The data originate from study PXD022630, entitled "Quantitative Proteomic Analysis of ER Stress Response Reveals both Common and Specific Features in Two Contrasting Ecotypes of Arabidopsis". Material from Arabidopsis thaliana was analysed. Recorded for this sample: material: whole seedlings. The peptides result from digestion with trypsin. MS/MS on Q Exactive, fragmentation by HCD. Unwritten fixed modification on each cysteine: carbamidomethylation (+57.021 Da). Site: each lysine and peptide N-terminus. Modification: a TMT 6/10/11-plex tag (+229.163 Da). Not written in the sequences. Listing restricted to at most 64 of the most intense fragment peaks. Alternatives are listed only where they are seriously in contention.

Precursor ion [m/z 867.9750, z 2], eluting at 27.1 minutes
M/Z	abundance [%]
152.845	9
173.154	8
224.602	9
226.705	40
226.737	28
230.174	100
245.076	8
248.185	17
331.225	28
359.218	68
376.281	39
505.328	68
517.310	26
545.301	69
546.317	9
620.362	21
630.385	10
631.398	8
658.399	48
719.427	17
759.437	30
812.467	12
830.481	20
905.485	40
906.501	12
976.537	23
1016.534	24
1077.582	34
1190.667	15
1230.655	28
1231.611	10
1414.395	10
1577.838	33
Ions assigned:
y1 376.281
y2 505.328
y3 620.362
y4 719.427
y6 905.485
y7 976.537
y8 1077.582
y9 1190.667
b1 359.218
b2 545.301
b3 658.399
b4 759.437
b5 830.481
b7 1016.534
b9 1230.655
b5-H2O 812.467
a1 331.225
a2 517.310
a3 630.385
intact tag 230.174
a3 13C 631.398
y6 13C 906.501
Candidate: EWITAGEVDEK, very strong
PTMs: only the fixed ones
Share of listed intensity explained: 80%
Bond coverage: 9 of 10
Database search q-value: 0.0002
Observed mass: 1733.935 Da